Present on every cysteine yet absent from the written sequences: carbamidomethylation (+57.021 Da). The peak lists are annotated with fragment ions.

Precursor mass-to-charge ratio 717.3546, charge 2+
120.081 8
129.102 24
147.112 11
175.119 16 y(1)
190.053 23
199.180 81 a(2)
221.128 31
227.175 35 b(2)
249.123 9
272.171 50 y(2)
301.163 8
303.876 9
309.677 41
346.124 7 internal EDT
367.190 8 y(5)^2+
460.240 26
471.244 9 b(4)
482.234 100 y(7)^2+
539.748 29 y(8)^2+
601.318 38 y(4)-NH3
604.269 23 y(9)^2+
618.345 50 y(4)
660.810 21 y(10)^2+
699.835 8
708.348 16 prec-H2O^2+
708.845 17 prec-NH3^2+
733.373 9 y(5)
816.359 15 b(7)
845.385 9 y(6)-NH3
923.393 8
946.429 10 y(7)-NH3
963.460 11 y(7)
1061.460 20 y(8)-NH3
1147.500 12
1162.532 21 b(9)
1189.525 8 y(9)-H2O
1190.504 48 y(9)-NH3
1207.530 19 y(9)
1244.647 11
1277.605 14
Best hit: LIEDTEDW[Trp->Kynurenin]RPR, 90%
Monoisotopic mass: 1432.6947 Da; Mass error: -0.0 ppm; Explained intensity: 73%; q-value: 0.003; Source protein: PDZ and LIM domain protein 5 (PDLIM5, Q96HC4); Position in protein: 264-274; Residues the ladder does not order: T5-E6, W8-R9

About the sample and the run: The specimen is from Homo sapiens. Recorded for this sample: material: right atrium biopsy; clinical group: mitral valve regurgitation; fraction: 2. The protein sample was treated with trypsin for digestion. Instrument used: Q Exactive. Fragmentation used: HCD.